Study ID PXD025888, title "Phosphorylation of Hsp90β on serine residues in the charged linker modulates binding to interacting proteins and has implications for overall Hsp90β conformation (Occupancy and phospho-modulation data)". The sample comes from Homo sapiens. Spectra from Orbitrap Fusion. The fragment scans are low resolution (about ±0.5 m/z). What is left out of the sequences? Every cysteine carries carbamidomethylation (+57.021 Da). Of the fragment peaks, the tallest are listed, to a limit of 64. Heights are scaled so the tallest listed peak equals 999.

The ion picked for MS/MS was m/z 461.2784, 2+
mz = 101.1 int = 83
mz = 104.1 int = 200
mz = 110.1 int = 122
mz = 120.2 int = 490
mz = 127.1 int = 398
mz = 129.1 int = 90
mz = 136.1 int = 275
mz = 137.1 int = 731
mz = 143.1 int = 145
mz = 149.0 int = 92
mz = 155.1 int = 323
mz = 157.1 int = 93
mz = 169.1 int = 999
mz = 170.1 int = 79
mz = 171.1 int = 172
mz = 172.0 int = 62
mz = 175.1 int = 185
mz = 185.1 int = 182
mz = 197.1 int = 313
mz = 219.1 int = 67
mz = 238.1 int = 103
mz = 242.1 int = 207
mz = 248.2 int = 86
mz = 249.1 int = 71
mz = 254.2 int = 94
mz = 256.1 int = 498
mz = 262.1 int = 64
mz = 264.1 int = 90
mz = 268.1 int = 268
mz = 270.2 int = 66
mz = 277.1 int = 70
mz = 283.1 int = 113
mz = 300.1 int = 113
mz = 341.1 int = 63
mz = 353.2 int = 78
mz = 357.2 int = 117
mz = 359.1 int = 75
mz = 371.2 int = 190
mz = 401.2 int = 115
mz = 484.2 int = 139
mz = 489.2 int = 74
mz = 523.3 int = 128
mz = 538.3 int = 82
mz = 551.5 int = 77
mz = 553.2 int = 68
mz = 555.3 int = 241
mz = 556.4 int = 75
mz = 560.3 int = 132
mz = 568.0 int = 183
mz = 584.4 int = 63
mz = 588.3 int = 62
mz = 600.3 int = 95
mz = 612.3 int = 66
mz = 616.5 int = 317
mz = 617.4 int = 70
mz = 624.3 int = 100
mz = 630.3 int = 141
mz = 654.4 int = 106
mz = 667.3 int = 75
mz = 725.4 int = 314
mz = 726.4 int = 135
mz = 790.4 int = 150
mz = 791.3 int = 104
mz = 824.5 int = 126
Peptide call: PVAVALDTK(+8) (secure, 99%)
Precursor error: +0.0 ppm
Intensity explained: 45%
Cleavages seen: 8 of 8
Protein: Pyruvate kinase PKM (PKM, P14618)
Species: Homo sapiens
Neutral mass: 920.542 Da
Order not shown by the fragments: none
Matched peaks: 169.1 a2; 137.1 y1-H2O; 256.1 y2; 155.1 y1; 725.4 y7; 197.1 b2; 268.1 b3; 555.3 y5; 371.2 y3; 484.2 y4; 726.4 y7 M+1; 523.3 a6; 824.5 y8; 654.4 y6; 238.1 y2-H2O; 353.2 y3-H2O; 556.4 y5 M+1